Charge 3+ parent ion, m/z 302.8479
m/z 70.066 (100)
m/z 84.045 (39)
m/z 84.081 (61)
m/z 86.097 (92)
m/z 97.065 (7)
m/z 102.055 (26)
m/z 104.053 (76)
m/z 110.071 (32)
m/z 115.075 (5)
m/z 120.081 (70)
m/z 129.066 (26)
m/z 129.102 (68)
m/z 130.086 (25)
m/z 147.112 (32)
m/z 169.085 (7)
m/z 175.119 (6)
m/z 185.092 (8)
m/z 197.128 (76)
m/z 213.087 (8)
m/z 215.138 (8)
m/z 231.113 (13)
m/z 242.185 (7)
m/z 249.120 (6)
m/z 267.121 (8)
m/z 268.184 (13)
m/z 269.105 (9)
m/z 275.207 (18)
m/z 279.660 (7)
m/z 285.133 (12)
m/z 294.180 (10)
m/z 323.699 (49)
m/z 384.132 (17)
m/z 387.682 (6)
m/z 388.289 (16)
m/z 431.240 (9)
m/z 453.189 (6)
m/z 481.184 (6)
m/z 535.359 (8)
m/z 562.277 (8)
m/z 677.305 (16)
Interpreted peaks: E-H2O immonium at 84.045, K-NH3 immonium at 84.081, L/I immonium at 86.097, a1 at 102.055, F immonium at 120.081, y1-H2O at 129.102, y1-NH3 at 130.086, y1 at 147.112, a2 at 215.138, y4^2 at 268.184, y2 at 275.207, y5-H2O^2 at 323.699, y3 at 388.289, y4 at 535.359
Peptide candidates:
#1 EIEFLKK: high
#2 ELEFLKK: very low
Modified residues: none | Formula: C43H71N9O12 | Backbone bonds with an ion: 4 of 6 | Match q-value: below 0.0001 | Neutral mass: 905.522 Da

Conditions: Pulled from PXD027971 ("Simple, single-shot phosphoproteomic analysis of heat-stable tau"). The study's record names Macaca mulatta and Rattus norvegicus. The sample: material: dorsolateral prefrontal cortex; time: 25.3 years of age; age group: aged; extract: heat-stable fraction, total lysate (unenriched). For digestion, trypsin was used. For these measurements the instrument was Q Exactive.